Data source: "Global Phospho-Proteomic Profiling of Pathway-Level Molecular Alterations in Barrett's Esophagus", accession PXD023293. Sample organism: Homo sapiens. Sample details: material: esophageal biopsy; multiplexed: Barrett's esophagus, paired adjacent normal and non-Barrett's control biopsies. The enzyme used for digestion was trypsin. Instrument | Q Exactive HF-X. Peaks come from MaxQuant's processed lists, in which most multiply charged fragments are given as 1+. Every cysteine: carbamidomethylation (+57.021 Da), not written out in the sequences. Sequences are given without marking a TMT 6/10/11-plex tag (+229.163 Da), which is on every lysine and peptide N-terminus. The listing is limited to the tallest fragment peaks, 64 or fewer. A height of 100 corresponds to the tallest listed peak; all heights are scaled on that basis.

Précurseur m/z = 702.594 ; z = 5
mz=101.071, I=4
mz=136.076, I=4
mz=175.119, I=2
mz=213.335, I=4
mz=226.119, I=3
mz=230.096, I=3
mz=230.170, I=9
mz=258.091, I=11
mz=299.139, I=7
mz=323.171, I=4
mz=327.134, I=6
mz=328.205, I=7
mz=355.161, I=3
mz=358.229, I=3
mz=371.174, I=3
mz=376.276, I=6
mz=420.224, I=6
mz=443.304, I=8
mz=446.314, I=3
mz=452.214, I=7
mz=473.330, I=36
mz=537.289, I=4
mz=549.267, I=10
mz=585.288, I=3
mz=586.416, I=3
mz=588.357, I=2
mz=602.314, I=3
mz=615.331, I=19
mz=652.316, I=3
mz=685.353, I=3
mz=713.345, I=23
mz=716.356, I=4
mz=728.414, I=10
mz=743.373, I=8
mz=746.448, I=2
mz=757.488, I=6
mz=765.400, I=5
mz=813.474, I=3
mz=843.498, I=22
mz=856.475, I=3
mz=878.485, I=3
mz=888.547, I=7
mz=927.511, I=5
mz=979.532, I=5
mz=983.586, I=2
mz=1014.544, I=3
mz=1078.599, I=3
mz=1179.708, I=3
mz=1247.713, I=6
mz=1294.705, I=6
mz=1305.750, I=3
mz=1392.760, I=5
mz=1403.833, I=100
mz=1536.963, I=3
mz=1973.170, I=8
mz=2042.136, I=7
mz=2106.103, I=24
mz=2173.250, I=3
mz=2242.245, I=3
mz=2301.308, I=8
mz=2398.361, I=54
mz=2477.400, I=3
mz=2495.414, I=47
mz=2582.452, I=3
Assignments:
m/z 376.276: y(1) +K
m/z 757.488: y(4) +PQR
m/z 983.586: y(6) +PE
m/z 1179.708: y(8) +PV
m/z 1536.963: y(9) +K
m/z 1973.170: y(13)
m/z 2173.250: y(15) +AE
m/z 2301.308: y(17) +GA
m/z 2398.361: y(18) +P
m/z 2495.414: y(19) +P
m/z 2582.452: y(20) +S
m/z 615.331: b(4)
m/z 728.414: b(5) +L
m/z 856.475: b(6) +Q
m/z 927.511: b(7) +A
m/z 1014.544: b(8) +S
m/z 2477.400: y(19)-H2O
m/z 226.119: internal PGA
m/z 323.171: internal PPGA
m/z 355.161: internal EPQ
m/z 452.214: internal PEPQ
m/z 101.071: Imm-Q
m/z 230.170: tag ion
Likeliest peptide: AEGQLQASPPGAAEGHLEKPVPEPQRK
Conf.: 99%
Other contenders: none in contention
Matched intensity: 37%
Backbone bonds with an ion: 14 of 26
Protein's organism: Homo sapiens
Stretches of unproven order: A1-Q4, G11-A12, A13-E14, G15-E18, P20-V21, P22-E23, P24-R26